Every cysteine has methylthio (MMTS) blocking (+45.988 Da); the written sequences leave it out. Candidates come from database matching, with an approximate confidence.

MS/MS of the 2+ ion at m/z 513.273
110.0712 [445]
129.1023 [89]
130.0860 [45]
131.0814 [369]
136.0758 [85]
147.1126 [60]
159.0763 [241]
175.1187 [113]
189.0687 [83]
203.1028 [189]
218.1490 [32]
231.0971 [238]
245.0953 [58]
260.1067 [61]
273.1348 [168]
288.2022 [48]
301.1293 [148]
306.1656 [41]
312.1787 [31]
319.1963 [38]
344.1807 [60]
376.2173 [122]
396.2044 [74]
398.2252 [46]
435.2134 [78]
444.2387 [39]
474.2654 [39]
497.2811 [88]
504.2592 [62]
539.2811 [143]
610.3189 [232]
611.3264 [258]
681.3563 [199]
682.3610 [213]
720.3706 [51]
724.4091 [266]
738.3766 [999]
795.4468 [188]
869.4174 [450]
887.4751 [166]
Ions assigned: imm. H = 110.0712; y5 = 611.3264; b2 = 231.0971; y6 = 682.3610; a2 = 203.1028; y7 = 795.4468; y1 = 175.1187; b3 = 344.1807; y7^2+ = 398.2252; y5^2+ = 306.1656; y2 = 312.1787
Possible sequences: {"TELAAEVHR": "99%"}
Elemental formula: C43H72N14O15 | Calculated monoisotopic mass: 1024.5302 Da | Intensity explained: 29% | From protein: Nitric oxide synthase 3 (Nos3, Q62600) | Taxon: Rattus norvegicus | Residues whose order the peaks leave open: T1-E2, A5-V7

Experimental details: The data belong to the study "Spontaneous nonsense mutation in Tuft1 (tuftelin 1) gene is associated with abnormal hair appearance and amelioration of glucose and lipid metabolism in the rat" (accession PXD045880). The sample was sourced from Rattus norvegicus. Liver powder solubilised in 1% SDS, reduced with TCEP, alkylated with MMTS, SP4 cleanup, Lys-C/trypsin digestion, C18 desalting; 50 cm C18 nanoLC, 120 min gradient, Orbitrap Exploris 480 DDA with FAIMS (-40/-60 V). Experimental condition: strain: BXH6 recombinant inbred; material: liver; genotype: Tuft1 nonsense mutant. The peptides come from proteins digested with trypsin. Mass spectrometer: Orbitrap Exploris 480. Fragmentation method: HCD.